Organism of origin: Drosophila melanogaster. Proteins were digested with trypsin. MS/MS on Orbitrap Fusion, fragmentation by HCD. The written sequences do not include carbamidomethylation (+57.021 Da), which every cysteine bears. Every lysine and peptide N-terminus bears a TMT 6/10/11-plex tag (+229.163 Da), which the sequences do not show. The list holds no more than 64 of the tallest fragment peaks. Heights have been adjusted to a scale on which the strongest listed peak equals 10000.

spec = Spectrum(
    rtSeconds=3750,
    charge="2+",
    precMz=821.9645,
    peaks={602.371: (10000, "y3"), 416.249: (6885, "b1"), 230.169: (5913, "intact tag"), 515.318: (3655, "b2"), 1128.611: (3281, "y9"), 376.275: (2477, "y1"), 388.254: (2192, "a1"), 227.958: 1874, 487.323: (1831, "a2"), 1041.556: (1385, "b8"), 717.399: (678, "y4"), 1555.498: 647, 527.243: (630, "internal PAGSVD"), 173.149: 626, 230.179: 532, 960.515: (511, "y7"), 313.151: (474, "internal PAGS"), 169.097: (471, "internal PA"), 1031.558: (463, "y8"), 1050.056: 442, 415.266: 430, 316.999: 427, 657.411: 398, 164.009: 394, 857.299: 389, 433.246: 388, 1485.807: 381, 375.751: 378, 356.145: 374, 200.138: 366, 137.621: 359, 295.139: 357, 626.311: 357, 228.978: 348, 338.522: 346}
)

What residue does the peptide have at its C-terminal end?
Lysine (K).

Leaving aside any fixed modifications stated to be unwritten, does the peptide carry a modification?
No, nothing to report.

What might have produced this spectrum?
1. WVPAGSVDPEK: very high, 99%